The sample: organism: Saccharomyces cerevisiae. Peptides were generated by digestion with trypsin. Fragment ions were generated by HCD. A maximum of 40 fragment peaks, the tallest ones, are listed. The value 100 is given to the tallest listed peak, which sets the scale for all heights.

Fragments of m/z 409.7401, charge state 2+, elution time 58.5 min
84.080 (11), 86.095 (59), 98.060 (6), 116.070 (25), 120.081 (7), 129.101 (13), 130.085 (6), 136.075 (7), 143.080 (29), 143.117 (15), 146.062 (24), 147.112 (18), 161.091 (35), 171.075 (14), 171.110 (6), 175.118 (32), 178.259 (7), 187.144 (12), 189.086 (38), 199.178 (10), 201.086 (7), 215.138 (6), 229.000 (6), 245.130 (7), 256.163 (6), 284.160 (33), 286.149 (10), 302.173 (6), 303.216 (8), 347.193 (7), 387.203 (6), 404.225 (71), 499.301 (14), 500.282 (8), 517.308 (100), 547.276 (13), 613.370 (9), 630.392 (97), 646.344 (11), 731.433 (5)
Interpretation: STLLTQR 0.99
PTMs: none
Formula: C34H63N11O12
Monoisotopic mass: 817.4658 Da
Bond coverage: 5 of 6
Precursor neutral mass: 817.466 Da
Order not fixed by the main ion series: T5-Q6
Matched peaks: 86.095 is immonium L/I | 161.091 is a2 | 171.075 is b2-H2O | 175.118 is y1 | 187.144 is internal TL-CO | 189.086 is b2 | 215.138 is internal TL | 284.160 is b3-H2O | 286.149 is y2-NH3 | 302.173 is b3 | 387.203 is y3-NH3 | 404.225 is y3 | 499.301 is y4-H2O | 500.282 is y4-NH3 | 517.308 is y4 | 613.370 is y5-NH3 | 630.392 is y5 | 731.433 is y6